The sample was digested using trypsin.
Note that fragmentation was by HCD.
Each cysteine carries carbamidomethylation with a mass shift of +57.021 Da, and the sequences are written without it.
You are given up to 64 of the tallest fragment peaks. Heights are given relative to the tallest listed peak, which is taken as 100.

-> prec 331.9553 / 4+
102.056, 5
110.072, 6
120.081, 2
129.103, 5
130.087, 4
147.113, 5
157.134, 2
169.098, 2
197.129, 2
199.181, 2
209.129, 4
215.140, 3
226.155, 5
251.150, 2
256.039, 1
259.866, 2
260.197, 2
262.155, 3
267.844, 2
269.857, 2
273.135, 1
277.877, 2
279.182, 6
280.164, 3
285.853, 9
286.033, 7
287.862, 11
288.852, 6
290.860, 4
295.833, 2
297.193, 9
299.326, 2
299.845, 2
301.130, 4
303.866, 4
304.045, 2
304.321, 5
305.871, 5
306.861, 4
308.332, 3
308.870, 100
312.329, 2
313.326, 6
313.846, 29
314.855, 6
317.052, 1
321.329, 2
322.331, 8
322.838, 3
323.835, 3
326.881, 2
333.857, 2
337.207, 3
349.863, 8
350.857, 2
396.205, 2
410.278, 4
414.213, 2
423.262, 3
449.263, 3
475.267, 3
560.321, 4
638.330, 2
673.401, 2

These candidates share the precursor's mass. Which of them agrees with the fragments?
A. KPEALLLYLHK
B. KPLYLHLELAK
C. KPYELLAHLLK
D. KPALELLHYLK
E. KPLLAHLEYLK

D
Tally of matched b and y ions: 5 for A, 2 for B, 4 for C, 9 for D and 4 for E.

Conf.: secure, 99%
Fragment assignments:
147.11	y1
260.20	y2
423.26	y3
560.32	y4
673.40	y5
337.21	y5^2
226.16	b2
297.19	b3
410.28	b4
129.10	y1-H2O
130.09	y1-NH3
449.26	y7-H2O^2
209.13	b2-NH3
279.18	b3-H2O
280.16	b3-NH3
197.13	b4-NH3^2
102.06	Imm-E
110.07	Imm-H